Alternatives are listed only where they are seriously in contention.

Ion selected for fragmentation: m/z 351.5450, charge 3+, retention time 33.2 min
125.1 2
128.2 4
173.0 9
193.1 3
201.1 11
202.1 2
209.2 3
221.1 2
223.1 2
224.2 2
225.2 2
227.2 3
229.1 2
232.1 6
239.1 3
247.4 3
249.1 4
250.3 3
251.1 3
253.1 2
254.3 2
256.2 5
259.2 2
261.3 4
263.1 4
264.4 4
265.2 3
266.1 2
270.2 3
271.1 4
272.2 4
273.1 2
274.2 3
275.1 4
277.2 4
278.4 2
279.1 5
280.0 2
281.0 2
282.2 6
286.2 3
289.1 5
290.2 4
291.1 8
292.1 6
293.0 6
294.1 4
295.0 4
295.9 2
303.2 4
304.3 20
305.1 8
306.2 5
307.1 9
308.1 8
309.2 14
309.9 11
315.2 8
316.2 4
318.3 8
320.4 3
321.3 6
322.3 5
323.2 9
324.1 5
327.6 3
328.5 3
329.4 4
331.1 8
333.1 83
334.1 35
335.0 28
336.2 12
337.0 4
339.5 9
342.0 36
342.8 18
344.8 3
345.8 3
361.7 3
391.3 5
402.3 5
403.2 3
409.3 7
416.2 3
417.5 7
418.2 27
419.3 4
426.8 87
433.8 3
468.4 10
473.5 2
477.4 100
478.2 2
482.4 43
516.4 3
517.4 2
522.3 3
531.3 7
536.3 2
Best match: VTAHILSVGR
P(correct): 99%
Modified residues: none
Formula: C46H81N15O13
Intensity explained: 32%
Backbone bonds with an ion: 6 of 9
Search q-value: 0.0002
Observed mass: 1051.613 Da
Assigned peaks: 173.0 [a2]; 201.1 [b2]; 232.1 [y2]; 309.2 [b6-H2O++]; 323.2 [y6++]; 418.2 [y4]; 419.3 [y4 iso1]; 426.8 [y8++]; 468.4 [y9-H2O++]; 477.4 [y9++]; 522.3 [b5]; 531.3 [y5]

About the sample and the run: Species: Haloferax volcanii. Experimental condition: strain: H66; genotype: wild type; material: cells; extract: cytosolic fraction; medium: Hv-Ca medium with uracil; time: exponential phase (OD650 0.6-0.74). Proteolytic enzyme: trypsin. Precursors were fragmented using CID; instrument: LTQ Orbitrap Velos. The fragment scans are low resolution (about ±0.5 m/z).